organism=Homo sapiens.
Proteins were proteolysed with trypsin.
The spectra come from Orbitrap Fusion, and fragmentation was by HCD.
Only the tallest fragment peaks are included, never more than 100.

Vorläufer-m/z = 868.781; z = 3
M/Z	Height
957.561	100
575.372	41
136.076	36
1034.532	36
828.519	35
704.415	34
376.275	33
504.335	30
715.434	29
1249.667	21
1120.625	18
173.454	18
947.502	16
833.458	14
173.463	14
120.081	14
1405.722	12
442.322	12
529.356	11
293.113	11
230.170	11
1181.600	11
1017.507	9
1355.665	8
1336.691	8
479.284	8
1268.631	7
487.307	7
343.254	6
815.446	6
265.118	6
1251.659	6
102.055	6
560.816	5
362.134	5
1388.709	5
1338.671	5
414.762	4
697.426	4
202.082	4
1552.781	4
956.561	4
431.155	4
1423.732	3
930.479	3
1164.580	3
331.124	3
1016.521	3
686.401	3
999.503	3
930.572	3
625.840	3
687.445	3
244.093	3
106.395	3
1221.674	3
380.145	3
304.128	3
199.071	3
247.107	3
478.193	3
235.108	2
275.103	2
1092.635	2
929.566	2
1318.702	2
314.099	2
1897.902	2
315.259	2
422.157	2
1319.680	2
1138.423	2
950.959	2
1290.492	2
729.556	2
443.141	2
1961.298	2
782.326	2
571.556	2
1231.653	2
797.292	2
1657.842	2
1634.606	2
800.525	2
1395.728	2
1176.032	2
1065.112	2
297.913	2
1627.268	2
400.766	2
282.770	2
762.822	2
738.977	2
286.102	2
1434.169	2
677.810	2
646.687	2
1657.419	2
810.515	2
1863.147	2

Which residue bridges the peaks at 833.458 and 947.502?
The observed gap, 114.044, agrees with the residue mass of asparagine (N), 114.043.

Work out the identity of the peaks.
- imm(E), 102.06
- imm(F), 120.08
- imm(Y), 136.08
- internal SN, 202.08
- tag ion, 230.17
- internal SF, 235.11
- internal NE, 244.09
- internal EY-CO, 265.12
- internal EY-H2O, 275.10
- internal EY, 293.11
- a1, 315.26
- internal SNE, 331.12
- b1, 343.25
- internal YES-H2O, 362.13
- y1, 376.28
- internal YES, 380.15
- internal EYE, 422.16
- b2, 442.32
- internal FSNE, 478.19
- y2-NH3, 487.31
- y2, 504.34
- b3, 529.36
- y3, 575.37
- y4-H2O, 686.40
- b4-H2O, 697.43
- y4, 704.42
- b4, 715.43
- a5, 800.53
- b5-H2O, 810.52
- y5-H2O, 815.45
- b5, 828.52
- y5, 833.46
- a6, 929.57
- y6-NH3, 930.48
- y6, 947.50
- b6, 957.56
- y7-H2O, 1016.52
- y7-NH3, 1017.51
- y7, 1034.53
- a7, 1092.64
- b7, 1120.63
- y8-NH3, 1164.58
- y8, 1181.60
- a8, 1221.67
- b8-H2O, 1231.65
- b8, 1249.67
- y9, 1268.63
- b9, 1336.69
- y10, 1355.67
- a10, 1395.73
- b10-H2O, 1405.72
- b10, 1423.73
- b11-H2O, 1552.78
- b12, 1657.84

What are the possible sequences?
{"[TMT6plex]-IVSWLEYESSFSNEEAQK[TMT6plex]": "99%"}